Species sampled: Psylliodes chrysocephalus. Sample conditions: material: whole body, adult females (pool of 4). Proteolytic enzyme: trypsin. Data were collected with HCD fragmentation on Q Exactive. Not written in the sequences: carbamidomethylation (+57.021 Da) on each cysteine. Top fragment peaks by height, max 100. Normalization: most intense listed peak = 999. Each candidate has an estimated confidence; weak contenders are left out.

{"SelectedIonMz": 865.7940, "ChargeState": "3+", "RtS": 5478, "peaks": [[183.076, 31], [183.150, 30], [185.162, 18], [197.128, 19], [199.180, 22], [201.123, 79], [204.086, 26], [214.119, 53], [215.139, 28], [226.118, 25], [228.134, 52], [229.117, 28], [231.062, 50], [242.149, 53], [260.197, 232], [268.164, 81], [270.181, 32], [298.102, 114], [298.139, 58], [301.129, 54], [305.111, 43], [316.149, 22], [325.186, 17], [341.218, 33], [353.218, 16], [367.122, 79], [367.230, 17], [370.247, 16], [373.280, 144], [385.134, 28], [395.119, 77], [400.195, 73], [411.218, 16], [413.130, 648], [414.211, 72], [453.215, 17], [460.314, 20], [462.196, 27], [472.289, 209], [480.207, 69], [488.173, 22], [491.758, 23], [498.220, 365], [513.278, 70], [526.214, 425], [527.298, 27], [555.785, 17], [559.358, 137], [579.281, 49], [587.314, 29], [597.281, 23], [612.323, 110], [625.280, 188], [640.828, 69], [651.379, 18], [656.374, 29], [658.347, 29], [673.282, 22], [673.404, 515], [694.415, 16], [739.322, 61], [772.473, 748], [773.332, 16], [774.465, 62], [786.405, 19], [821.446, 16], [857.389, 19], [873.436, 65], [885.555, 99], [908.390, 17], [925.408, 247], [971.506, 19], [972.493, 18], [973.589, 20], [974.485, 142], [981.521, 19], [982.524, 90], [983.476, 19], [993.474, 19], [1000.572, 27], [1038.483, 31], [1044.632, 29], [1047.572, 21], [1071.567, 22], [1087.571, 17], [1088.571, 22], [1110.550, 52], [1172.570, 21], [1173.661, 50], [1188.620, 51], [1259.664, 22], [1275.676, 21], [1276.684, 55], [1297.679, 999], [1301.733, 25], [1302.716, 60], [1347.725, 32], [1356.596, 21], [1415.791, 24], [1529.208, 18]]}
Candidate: EPMIQQGVVQLLATITSQADPSLR (90%)
PTMs: none
Molecular formula: C112H191N31O37S
Explained intensity: 9%
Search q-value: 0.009
Protein: Armadillo repeat-containing protein 8 (PSYICH_LOCUS415, A0A9P0CF39)
Organism: Psylliodes chrysocephalus
Observed mass: 2594.360 Da
Fragment matches: 472.289: y4 | 974.485: y9 | 873.436: y8 | 1110.550: b10 | 228.134: y4-NH3^2+ | 1188.620: y11 | 658.347: y6 | 587.314: y5 | 1259.664: y12 | 1088.571: y10 isotope | 786.405: y7 | 1087.571: y10 | 453.215: b4-H2O